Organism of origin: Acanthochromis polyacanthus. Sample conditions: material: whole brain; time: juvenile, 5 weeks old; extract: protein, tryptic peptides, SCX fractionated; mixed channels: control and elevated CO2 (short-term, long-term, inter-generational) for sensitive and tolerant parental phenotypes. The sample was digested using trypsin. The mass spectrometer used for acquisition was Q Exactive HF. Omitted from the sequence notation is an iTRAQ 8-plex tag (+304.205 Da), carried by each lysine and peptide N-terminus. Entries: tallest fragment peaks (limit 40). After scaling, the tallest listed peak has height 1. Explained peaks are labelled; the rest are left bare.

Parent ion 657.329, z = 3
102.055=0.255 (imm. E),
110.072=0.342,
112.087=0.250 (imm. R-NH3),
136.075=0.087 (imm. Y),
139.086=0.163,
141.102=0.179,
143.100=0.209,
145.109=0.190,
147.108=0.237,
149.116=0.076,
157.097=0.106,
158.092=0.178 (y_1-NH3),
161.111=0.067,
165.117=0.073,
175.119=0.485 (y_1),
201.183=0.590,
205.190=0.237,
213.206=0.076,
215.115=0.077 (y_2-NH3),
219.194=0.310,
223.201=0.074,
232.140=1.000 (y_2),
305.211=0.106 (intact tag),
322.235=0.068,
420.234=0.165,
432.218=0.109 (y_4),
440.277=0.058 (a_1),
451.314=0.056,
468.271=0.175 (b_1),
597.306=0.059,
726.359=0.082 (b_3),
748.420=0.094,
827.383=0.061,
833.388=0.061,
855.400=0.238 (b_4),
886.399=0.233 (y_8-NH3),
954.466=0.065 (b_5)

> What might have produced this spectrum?
YEEEVLGREEAEGR
Est. probability: 99%

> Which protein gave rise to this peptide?
Neurofilament light chain (A0A3Q1F9E6), residues 176 to 189; the same sequence is also encoded elsewhere (other genes: 1).